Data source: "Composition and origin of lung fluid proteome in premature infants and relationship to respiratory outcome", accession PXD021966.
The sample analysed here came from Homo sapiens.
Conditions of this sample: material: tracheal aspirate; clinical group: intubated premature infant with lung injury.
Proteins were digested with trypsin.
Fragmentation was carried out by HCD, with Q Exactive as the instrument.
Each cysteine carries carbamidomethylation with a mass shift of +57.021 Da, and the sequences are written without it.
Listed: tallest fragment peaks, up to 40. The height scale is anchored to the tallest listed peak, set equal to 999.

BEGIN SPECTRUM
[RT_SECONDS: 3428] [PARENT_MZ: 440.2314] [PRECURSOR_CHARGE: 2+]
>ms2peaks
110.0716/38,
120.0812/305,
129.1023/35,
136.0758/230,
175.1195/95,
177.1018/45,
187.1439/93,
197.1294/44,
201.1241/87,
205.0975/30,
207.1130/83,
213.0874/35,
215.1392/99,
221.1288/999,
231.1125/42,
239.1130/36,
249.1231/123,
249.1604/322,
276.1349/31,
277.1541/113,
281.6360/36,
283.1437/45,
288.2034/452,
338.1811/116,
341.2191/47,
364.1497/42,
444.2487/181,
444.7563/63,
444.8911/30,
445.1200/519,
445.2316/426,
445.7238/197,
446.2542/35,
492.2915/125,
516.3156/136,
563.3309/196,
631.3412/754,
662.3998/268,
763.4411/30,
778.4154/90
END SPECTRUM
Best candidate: TFDLDIR (firm)
Modifications: none
Chemical formula: C39H62N10O13
Calculated monoisotopic mass: 878.4498 Da
Precursor error: -1.7 ppm
Intensity explained: 46%
Bonds covered: 5 of 6
Protein's organism: Homo sapiens
Annotated peaks: 120.0812 F immonium, 175.1195 y1, 221.1288 a2, 231.1125 b2-H2O, 249.1231 b2, 288.2034 y2, 364.1497 b3, 516.3156 y4, 631.3412 y5, 778.4154 y6